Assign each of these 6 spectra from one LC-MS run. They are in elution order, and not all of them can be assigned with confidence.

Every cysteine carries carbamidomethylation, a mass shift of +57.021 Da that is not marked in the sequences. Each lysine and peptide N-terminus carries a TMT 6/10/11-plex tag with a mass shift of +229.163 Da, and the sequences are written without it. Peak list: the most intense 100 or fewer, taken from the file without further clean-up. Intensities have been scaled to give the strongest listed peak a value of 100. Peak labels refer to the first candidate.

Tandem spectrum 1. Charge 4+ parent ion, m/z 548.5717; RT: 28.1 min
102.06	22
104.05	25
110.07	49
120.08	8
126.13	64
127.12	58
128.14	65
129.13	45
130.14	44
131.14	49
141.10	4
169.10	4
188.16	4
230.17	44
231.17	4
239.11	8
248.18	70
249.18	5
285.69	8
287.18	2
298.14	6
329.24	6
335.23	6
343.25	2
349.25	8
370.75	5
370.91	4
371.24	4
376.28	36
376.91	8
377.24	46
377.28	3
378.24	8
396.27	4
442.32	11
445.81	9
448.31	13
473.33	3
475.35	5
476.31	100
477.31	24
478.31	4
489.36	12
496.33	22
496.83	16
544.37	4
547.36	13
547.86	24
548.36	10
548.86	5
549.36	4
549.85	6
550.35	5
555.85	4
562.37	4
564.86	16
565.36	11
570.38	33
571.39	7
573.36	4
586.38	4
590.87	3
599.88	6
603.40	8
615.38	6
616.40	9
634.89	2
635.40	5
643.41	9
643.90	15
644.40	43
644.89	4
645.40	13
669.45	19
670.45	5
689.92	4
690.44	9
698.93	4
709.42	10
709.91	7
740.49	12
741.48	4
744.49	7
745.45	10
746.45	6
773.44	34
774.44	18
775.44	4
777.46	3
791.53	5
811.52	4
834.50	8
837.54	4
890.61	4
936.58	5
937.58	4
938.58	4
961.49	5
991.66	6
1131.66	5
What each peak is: -
Sequence: unidentified
Neutral mass: 2190.258 Da

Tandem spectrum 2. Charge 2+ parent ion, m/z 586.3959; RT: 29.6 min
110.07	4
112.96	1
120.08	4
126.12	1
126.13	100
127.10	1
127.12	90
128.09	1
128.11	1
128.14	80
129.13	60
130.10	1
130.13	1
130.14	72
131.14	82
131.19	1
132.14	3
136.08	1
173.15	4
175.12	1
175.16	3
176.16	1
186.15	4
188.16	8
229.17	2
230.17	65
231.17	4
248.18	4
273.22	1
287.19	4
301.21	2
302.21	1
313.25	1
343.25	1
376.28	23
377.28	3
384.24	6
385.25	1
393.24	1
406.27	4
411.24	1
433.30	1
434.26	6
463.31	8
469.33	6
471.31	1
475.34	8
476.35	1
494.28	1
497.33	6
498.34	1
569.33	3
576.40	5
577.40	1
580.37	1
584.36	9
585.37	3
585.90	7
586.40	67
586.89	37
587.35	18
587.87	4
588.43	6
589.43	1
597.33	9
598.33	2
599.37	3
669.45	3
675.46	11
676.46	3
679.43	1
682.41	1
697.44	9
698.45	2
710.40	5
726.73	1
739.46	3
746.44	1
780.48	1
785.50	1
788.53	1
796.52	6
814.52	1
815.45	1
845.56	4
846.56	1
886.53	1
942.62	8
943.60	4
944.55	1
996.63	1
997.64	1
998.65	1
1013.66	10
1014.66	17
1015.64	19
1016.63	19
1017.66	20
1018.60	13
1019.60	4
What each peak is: 126.12 [reporter ion], 126.13 [reporter ion], 127.12 [reporter ion], 128.14 [reporter ion], 129.13 [reporter ion], 130.13 [reporter ion], 130.14 [reporter ion], 131.14 [reporter ion], 132.14 [reporter ion 13C], 230.17 [tag ion], 231.17 [tag ion 13C], 376.28 [y1], 377.28 [y1 13C], 384.24 [b2], 385.25 [b2 13C], 469.33 [a3], 475.34 [y2], 476.35 [y2 13C], 497.33 [b3], 584.36 [b4], 585.37 [b4 13C], 586.40 [p++], 586.89 [p++ 13C], 588.43 [y3], 669.45 [a5], 675.46 [y4], 676.46 [y4 13C], 679.43 [b5-H2O], 697.44 [b5], 698.45 [b5 13C], 796.52 [b6], 845.56 [y6], 846.56 [y6 13C]
Sequence: PGLSLVK
P(correct): 0.99
Calculated monoisotopic mass: 1170.7742 Da | Error: +2.6 ppm | Intensity explained: 75% | Neutral mass: 1170.777 Da

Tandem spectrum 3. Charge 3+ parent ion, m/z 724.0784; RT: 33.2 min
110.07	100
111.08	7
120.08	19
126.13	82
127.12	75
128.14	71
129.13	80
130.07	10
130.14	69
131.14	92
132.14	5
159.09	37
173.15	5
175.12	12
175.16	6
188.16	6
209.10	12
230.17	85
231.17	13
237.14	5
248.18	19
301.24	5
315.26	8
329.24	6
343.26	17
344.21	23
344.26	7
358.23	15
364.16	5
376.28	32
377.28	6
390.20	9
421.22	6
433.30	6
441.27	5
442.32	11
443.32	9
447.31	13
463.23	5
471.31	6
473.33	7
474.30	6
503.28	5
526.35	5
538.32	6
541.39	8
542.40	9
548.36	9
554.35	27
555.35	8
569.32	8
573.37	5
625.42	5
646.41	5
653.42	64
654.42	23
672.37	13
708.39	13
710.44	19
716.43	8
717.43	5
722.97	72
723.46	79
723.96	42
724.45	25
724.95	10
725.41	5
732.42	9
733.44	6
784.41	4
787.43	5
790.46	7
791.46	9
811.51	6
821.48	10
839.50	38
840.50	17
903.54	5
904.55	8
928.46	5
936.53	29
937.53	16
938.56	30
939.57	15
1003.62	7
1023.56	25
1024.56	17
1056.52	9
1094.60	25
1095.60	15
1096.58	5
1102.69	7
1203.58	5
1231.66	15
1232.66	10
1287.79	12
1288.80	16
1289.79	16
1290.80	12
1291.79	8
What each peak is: 110.07 [immonium H], 111.08 [immonium H 13C], 126.13 [reporter ion], 127.12 [reporter ion], 128.14 [reporter ion], 129.13 [reporter ion], 130.14 [reporter ion], 131.14 [reporter ion], 132.14 [reporter ion 13C], 159.09 [immonium W], 175.12 [y1], 209.10 [internal HA], 230.17 [tag ion], 231.17 [tag ion 13C], 237.14 [internal VH], 344.21 [b1], 364.16 [internal PEH], 441.27 [b2], 463.23 [internal PEHV], 474.30 [y4], 503.28 [y9-H2O++], 526.35 [a3], 538.32 [b7++], 554.35 [b3], 555.35 [b3 13C], 573.37 [y5], 625.42 [a4], 653.42 [b4], 654.42 [b4 13C], 710.44 [y6], 732.42 [internal PLVWVH], 839.50 [b5], 840.50 [b5 13C], 936.53 [y8], 937.53 [y8 13C], 938.56 [b6], 939.57 [b6 13C], 1023.56 [y9], 1024.56 [y9 13C], 1094.60 [y10], 1095.60 [y10 13C], 1231.66 [y11], 1232.66 [y11 13C]
Sequence: NPLVWVHASPEHVVVTR isolated at M+1
P(correct): 0.99
Calculated monoisotopic mass: 2168.2057 Da | Intensity explained: 63% | Neutral mass: 2169.213 Da (M+1 peak)

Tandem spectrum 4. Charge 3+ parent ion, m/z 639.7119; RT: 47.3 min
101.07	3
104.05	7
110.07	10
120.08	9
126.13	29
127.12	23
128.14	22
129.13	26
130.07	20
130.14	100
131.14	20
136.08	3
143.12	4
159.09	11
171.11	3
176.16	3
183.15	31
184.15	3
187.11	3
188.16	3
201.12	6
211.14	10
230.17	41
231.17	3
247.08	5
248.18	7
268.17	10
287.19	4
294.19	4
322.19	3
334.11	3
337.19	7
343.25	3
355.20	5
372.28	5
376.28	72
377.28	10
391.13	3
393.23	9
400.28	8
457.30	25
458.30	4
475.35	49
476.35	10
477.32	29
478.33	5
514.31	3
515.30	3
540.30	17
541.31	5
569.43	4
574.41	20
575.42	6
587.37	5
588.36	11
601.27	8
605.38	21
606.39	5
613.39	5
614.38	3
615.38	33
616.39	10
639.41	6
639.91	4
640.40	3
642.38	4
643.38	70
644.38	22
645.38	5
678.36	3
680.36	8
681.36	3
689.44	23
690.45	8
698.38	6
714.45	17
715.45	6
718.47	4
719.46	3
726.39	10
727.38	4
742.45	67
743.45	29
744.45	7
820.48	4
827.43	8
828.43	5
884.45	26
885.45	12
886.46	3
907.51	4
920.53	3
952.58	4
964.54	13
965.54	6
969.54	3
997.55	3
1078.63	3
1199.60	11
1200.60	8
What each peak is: 104.05 [immonium M], 126.13 [reporter ion], 127.12 [reporter ion], 128.14 [reporter ion], 129.13 [reporter ion], 130.14 [reporter ion], 131.14 [reporter ion], 143.12 [internal IG-CO], 159.09 [immonium W], 171.11 [internal IG], 183.15 [internal PI-CO], 184.15 [internal PI-CO 13C], 211.14 [internal PI], 230.17 [tag ion], 231.17 [tag ion 13C], 247.08 [internal MD], 268.17 [internal PIG], 287.19 [b1], 334.11 [internal SMD], 355.20 [internal PIGS], 372.28 [a2], 376.28 [y1], 377.28 [y1 13C], 391.13 [internal GSMD], 400.28 [b2], 457.30 [b3], 458.30 [b3 13C], 475.35 [y2], 476.35 [y2 13C], 574.41 [y3], 575.42 [y3 13C], 601.27 [internal PIGSMD], 615.38 [a4], 616.39 [a4 13C], 643.38 [b4], 644.38 [b4 13C], 645.38 [b4 13C2], 689.44 [y4], 690.45 [y4 13C], 714.45 [a5], 715.45 [a5 13C], 742.45 [b5], 743.45 [b5 13C], 744.45 [b5 13C2], 820.48 [y5], 907.51 [y6], 952.58 [b7], 964.54 [y7], 965.54 [y7 13C], 1078.63 [b9-H2O]
Sequence: GIGWVPIGSMDVVK isolated at M+1
P(correct): 0.99
Calculated monoisotopic mass: 1915.1007 Da | Intensity explained: 72% | Neutral mass: 1916.114 Da (M+1 peak)

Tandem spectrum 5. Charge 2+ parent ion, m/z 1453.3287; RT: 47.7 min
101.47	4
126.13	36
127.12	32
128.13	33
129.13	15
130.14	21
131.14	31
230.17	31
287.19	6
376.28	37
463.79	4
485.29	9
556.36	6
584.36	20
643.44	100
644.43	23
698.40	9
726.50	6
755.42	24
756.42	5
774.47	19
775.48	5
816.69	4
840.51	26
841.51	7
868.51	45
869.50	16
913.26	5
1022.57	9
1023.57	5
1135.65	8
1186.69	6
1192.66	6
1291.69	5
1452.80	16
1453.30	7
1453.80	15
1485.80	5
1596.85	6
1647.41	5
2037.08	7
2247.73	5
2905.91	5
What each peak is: 126.13 [reporter ion], 127.12 [reporter ion], 128.13 [reporter ion], 129.13 [reporter ion], 130.14 [reporter ion], 131.14 [reporter ion], 230.17 [tag ion], 287.19 [b1], 376.28 [y1], 485.29 [b3], 556.36 [a4], 584.36 [b4], 643.44 [y4], 644.43 [y4 13C], 698.40 [b6], 755.42 [b7], 756.42 [b7 13C], 774.47 [y5], 840.51 [a8], 841.51 [a8 13C], 868.51 [b8], 1022.57 [b10], 1023.57 [b10 13C], 1135.65 [b11], 1186.69 [y9], 1596.85 [y13-NH3]
Sequence: GPTVGGGLPGIGVQGLEGNLQMPGIK isolated at M+1
P(correct): 0.90
Calculated monoisotopic mass: 2903.6308 Da | Intensity explained: 83% | Neutral mass: 2904.643 Da (M+1 peak)

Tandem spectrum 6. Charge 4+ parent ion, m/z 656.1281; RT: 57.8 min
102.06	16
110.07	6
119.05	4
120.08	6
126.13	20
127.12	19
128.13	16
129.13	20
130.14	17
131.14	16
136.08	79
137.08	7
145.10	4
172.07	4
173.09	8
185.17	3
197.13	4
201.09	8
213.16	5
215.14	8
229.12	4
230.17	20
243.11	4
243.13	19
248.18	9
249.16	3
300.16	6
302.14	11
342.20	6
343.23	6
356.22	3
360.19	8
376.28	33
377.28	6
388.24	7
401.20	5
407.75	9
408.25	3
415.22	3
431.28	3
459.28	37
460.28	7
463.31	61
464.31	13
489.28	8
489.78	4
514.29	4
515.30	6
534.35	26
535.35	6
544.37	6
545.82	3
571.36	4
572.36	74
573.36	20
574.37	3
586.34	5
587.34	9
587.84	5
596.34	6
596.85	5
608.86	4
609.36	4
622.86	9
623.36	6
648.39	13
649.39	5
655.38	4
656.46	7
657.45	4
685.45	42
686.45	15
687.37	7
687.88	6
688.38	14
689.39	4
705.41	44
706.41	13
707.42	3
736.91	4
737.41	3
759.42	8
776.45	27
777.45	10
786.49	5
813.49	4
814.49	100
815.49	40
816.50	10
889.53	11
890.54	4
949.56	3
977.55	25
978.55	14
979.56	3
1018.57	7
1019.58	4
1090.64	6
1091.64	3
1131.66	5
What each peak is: 102.06 [immonium E], 126.13 [reporter ion], 127.12 [reporter ion], 128.13 [reporter ion], 129.13 [reporter ion], 130.14 [reporter ion], 131.14 [reporter ion], 136.08 [immonium Y], 137.08 [immonium Y 13C], 145.10 [internal TA-CO], 172.07 [internal GN], 173.09 [internal TA], 185.17 [internal VL-CO], 197.13 [internal LT-H2O], 201.09 [internal AE], 213.16 [internal VL], 215.14 [internal LT], 229.12 [internal EV], 230.17 [tag ion], 243.11 [internal AGN], 243.13 [internal LE], 300.16 [internal AEV], 302.14 [internal TAE], 342.20 [internal EVL], 376.28 [y1], 377.28 [y1 13C], 388.24 [b2], 401.20 [internal TAEV], 415.22 [internal LTAE], 431.28 [a3], 459.28 [b3], 460.28 [b3 13C], 463.31 [y2], 464.31 [y2 13C], 534.35 [y3], 535.35 [y3 13C], 572.36 [b4], 573.36 [b4 13C], 574.37 [b4 13C2], 648.39 [y4], 649.39 [y4 13C], 657.45 [a5], 685.45 [b5], 686.45 [b5 13C], 688.38 [y5-NH3], 705.41 [y5], 706.41 [y5 13C], 759.42 [y6-NH3], 776.45 [y6], 777.45 [y6 13C], 786.49 [a6], 814.49 [b6], 815.49 [b6 13C], 816.50 [b6 13C2], 889.53 [y7], 890.54 [y7 13C], 949.56 [a7], 977.55 [b7], 978.55 [b7 13C], 979.56 [b7 13C2], 1018.57 [y8], 1019.58 [y8 13C], 1090.64 [b8], 1091.64 [b8 13C], 1131.66 [y9]
Sequence: SAAILEYLTAEVLELAGNASK
P(correct): 0.99
Calculated monoisotopic mass: 2620.4729 Da | Error: +3.9 ppm | Intensity explained: 85% | Neutral mass: 2620.483 Da

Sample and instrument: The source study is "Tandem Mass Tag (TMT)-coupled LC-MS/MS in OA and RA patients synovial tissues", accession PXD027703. The sample material stems from Homo sapiens. Sample details: run type: fraction series; material: synovial tissue; mixed groups: rheumatoid arthritis pools and osteoarthritis pools; extract: high pH reversed-phase peptide fraction. Digested with trypsin. Acquisition: HCD on Q Exactive.